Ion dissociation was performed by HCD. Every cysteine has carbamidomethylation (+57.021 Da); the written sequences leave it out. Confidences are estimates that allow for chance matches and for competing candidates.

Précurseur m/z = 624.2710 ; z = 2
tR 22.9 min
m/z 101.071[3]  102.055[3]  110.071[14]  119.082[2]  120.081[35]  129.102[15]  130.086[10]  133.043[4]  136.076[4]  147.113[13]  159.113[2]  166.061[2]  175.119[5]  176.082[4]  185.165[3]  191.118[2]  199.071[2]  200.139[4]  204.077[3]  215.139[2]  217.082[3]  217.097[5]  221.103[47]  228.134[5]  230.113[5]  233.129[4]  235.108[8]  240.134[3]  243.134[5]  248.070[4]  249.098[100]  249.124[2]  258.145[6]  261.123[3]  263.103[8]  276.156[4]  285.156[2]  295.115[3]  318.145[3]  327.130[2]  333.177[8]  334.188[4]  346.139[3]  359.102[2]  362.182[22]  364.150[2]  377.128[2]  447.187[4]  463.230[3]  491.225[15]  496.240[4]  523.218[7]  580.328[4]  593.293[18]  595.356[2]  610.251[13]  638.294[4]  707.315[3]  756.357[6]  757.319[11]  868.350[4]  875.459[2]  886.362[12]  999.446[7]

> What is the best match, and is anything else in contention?
1. (-17.03)-QHLEFSCSEK	99%

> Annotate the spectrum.
147.113 (y(1)), 276.156 (y(2)), 523.218 (y(4)), 610.251 (y(5)), 757.319 (y(6)), 886.362 (y(7)), 999.446 (y(8)), 249.098 (b(2)), 362.182 (b(3)), 491.225 (b(4)), 638.294 (b(5)), 129.102 (y(1)-18), 130.086 (y(1)-17), 258.145 (y(2)-18), 868.350 (y(7)-18), 707.315 (b(6)-18), 221.103 (a(2)), 334.188 (a(3)), 463.230 (a(4)), 199.071 (internal SE-18), 215.139 (internal LE-28), 217.082 (internal SE), 217.097 (internal FS-18), 235.108 (internal FS), 243.134 (internal LE), 248.070 (internal SC), 346.139 (internal EFS-18), 364.150 (internal EFS), 101.071 (imm(Q)), 102.055 (imm(E)), 110.071 (imm(H)), 120.081 (imm(F)), 133.043 (imm(C(cam)))

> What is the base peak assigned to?
At m/z 249.098 the ion is b(2), which denotes the first 2 residues (QH), charge 1+.